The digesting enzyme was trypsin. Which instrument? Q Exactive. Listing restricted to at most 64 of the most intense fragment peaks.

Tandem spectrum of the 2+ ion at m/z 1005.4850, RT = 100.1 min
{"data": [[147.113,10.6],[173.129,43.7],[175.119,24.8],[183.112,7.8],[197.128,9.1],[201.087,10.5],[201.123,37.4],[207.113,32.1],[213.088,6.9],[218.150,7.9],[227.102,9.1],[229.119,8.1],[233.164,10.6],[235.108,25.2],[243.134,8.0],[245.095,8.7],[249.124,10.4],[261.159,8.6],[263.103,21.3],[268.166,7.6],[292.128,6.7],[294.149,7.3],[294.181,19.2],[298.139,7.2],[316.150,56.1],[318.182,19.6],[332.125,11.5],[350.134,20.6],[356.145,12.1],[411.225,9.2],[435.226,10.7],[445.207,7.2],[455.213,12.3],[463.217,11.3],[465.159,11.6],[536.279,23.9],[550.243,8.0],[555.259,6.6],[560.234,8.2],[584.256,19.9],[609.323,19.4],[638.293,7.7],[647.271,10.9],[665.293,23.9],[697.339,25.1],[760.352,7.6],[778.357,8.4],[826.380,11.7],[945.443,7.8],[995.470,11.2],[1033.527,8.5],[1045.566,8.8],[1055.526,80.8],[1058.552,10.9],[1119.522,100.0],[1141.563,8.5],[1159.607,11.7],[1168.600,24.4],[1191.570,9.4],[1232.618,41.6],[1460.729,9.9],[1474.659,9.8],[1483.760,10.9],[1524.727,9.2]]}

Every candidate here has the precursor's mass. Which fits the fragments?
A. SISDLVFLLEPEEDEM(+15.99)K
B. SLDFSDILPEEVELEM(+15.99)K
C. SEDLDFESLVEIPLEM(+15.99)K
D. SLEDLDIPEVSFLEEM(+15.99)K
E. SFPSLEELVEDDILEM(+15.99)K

The answer is SLDFSDILPEEVELEM(+15.99)K, option B.

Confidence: secure
Annotation: 147.113 is y1 | 294.149 is y2 | 536.279 is y4 | 1119.522 is y9 | 1232.618 is y10 | 1460.729 is y12 | 201.123 is b2 | 316.150 is b3 | 463.217 is b4 | 550.243 is b5 | 778.357 is b7 | 1055.526 is y9-CH4SO | 1483.760 is y13-CH4SO | 183.112 is b2-H2O | 298.139 is b3-H2O | 445.207 is b4-H2O | 647.271 is b6-H2O | 760.352 is b7-H2O | 173.129 is a2 | 435.226 is a4 | 332.125 is DFS-H2O internal | 350.134 is DFS internal | 356.145 is PEE internal | 455.213 is PEEV internal | 465.159 is DFSD internal | 584.256 is PEEVE internal | 697.339 is PEEVEL internal